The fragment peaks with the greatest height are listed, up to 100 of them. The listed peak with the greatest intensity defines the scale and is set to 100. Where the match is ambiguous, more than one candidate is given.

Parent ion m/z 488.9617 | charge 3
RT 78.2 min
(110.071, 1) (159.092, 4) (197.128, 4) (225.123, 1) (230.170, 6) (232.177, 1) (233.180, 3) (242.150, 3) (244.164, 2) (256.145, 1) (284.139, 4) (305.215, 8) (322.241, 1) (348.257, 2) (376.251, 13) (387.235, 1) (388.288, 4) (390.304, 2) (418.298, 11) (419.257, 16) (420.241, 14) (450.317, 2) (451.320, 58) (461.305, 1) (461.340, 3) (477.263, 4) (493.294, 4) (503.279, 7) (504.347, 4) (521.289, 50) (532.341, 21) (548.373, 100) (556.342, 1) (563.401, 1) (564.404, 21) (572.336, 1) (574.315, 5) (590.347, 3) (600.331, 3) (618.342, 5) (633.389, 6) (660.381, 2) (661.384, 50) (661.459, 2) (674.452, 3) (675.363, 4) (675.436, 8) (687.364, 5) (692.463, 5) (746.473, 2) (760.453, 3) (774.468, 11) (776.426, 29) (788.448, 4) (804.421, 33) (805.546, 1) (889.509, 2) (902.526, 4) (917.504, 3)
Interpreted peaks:
451.320,y1+
548.373,y2+
661.459,y3+
420.241,b1+
521.289,b2+
618.342,b3+
804.421,b4+
917.504,b5+
503.279,b2-H2O+
600.331,b3-H2O+
493.294,a2+
590.347,a3+
776.426,a4+
889.509,a5+
256.145,int. PW-CO
284.139,int. PW
159.092,Imm-W
305.215,intact tag
Peptide: [TMTpro]-DTPWLPK[TMTpro] (99%)
Calculated monoisotopic mass: 1463.8633 Da; Error: -0.1 ppm; Intensity explained: 58%; Source protein: Protein-arginine deiminase type-2 (Padi2, P20717); Protein positions: 158-164; Species: Rattus norvegicus; Observed mass: 1463.863 Da

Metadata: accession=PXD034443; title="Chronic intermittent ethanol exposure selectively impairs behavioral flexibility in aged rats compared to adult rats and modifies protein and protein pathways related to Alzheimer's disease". The sample material stems from Rattus norvegicus. Experimental condition: material: hippocampus; time: young adult (8 weeks old at start); tmt mix: ethanol gavage and water gavage rats; fraction: 9. Proteins were subjected to digestion with trypsin. Mass spectrometer used: Q Exactive HF.